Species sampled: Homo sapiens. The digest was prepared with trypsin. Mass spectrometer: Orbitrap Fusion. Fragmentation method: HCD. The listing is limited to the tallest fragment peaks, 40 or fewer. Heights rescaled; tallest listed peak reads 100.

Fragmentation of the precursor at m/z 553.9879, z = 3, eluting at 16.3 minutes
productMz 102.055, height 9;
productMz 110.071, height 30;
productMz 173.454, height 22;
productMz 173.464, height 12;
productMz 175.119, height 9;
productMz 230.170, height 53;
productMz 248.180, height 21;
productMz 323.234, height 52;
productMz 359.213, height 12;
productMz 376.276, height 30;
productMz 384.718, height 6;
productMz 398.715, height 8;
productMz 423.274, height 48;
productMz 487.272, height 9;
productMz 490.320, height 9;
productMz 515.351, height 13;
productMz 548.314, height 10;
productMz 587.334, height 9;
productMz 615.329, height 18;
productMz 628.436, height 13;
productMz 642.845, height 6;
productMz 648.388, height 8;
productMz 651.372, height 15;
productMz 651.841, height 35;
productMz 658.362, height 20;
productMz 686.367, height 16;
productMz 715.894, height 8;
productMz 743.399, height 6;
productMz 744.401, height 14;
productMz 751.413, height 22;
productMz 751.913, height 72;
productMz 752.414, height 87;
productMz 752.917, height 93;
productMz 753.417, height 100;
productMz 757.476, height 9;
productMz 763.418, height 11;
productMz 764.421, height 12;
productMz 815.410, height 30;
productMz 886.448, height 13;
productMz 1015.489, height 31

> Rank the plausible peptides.
* (tmt)-EQQAEAELRK(tmt), probability 99%

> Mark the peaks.
102.055 imm(E)
230.170 intact tag
323.234 y3++
359.213 b1+
376.276 y1+
423.274 y5++
487.272 b2+
515.351 y2-NH3+
548.314 precursor-NH3+++
615.329 b3+
628.436 y3-NH3+
642.845 b9++
651.372 y9++
686.367 b4+
757.476 y4-NH3+
815.410 b5+
886.448 b6+
1015.489 b7+

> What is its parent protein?
Coiled-coil domain-containing protein 63 (CCDC63, Q8NA47), residues 24 to 33.

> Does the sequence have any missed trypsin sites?
Missed cleavages: 1; C-terminal to R9.

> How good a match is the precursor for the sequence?
Calc. m/z 553.9859, error +3.7 ppm.

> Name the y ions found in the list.
y1, y3, y5 and y9.